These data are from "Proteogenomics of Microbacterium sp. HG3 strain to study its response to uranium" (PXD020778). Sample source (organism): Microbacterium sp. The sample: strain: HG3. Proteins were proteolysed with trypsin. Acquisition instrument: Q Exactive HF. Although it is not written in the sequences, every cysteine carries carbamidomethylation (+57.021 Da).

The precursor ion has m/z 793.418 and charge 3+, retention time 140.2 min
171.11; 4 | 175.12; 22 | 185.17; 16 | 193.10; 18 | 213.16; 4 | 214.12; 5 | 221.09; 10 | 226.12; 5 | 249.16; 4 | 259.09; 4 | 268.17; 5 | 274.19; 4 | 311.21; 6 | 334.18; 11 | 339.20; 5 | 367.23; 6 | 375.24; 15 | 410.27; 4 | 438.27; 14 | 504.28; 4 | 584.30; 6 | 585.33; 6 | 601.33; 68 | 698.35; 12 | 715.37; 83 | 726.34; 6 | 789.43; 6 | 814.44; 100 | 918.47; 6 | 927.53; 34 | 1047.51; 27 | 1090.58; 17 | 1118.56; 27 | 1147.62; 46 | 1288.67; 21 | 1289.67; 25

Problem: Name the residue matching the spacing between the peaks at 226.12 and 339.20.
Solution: The spacing comes out at 113.08. That corresponds to leucine or isoleucine (L/I), residue mass 113.08.

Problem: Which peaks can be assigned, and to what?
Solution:
- 175.12: y1 +R
- 274.19: y2 +V
- 375.24: y3 +T
- 504.28: y4 +E
- 601.33: y5 +P
- 715.37: y6 +N
- 814.44: y7 +V
- 927.53: y8 +L
- 1090.58: y9 +Y
- 1147.62: y10 +G
- 226.12: b3 +APG
- 339.20: b4 +I
- 438.27: b5 +V
- 789.43: b8 +FGF
- 918.47: b9 +E
- 1047.51: b10 +E
- 1118.56: b11 +A
- 1288.67: b13 +LG
- 584.30: y5-NH3
- 698.35: y6-NH3
- 311.21: a4
- 410.27: a5
- 171.11: int. GI
- 185.17: int. IV-CO
- 193.10: int. GY-CO
- 213.16: int. IV
- 214.12: int. VN
- 221.09: int. GY
- 259.09: int. EE
- 268.17: int. PGI
- 334.18: int. LGY
- 367.23: int. PGIV

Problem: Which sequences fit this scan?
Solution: APGIVFGFEEALGYLVNPETVR (near certain, 99%)

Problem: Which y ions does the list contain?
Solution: y1, y2, y3, y4, y5, y6, y7, y8, y9 and y10.

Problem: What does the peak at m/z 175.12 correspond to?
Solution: m/z 175.12 is identified as y1, representing the last residue (R), charge 1+.

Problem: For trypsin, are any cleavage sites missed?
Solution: No, none.